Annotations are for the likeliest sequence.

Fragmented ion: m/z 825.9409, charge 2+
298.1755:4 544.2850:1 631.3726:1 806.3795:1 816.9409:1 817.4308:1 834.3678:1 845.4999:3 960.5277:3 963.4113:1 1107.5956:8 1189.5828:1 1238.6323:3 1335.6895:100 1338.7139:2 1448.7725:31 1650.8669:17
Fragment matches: b(3)-H2O = 298.1755, b(5) = 544.2850, y(5) = 631.3726, b(7) = 806.3795, precursor-H2O²⁺ = 816.9409, precursor-NH3²⁺ = 817.4308, int. PMFDK(hib)E = 834.3678, y(6) = 845.4999, y(7) = 960.5277, y(8) = 1107.5956, y(9) = 1238.6323, y(10) = 1335.6895, y(11) = 1448.7725, precursor = 1650.8669
Call: TTLPMFDK(hib)EELLK
Confidence: good
PTMs: hydroxyisobutyrylation on K8
Intensity explained: 98%
Cleavages seen: 7 of 12
From protein: Branched-chain-amino-acid aminotransferase, cytosolic (Bcat1, P24288)
Residues: 127-139
Species: Mus musculus
Stretches of unproven order: E9-K13

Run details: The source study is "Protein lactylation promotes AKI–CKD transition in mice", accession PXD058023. The analysed material came from Mus musculus. Recorded for this sample: material: kidney. The digesting enzyme was trypsin. Data were collected on timsTOF Pro. Fragments with a clear isotope pattern were recalculated as singly charged ions.